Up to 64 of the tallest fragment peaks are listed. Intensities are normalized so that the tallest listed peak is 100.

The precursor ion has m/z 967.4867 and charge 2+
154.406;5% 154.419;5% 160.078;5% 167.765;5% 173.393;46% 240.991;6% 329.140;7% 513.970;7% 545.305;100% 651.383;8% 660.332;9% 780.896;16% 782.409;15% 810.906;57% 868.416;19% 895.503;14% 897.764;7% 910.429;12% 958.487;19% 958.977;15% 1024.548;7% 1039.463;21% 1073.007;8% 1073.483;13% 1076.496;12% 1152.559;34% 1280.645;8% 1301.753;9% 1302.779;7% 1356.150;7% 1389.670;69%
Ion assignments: y5 545.305, y6 660.332, y8 910.429, y9 1039.463, y10 1152.559, y11 1280.645, y14(2+) 810.906, y15(2+) 868.416, b8 895.503, b9 1024.548, b12 1389.670, parent-18(2+) 958.487, parent-17(2+) 958.977
Possible sequences:
#1 VVDGPWKLQ(deam)SYDPTTAR (99%)
Mods: deamidation on Q9 | Theoretical neutral mass: 1932.9581 Da | Precursor mass error: +0.4 ppm | Explained intensity: 67% | Bonds covered: 8 of 16 | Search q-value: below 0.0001 | From protein: Bacterial extracellular solute-binding protein (FEAC_02050, A0A0D8FX36) | Location: 243-259 | Observed mass: 1932.959 Da | Order not fixed by the main ion series: G4-W6, S10-Y11, P13-R17

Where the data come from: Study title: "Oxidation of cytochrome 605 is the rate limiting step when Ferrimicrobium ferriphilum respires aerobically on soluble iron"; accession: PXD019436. Species of origin: Ferrimicrobium acidiphilum DSM 19497. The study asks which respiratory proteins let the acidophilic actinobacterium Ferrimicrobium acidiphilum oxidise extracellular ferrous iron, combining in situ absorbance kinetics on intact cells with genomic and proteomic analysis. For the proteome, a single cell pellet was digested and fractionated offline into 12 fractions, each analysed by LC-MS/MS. Sample conditions: run type: fraction series; strain: DSM 19497; material: cells; fraction: basic reverse phase fraction 11. Digestion protease: trypsin. The measurements used Orbitrap Fusion as the mass spectrometer and HCD for fragmentation.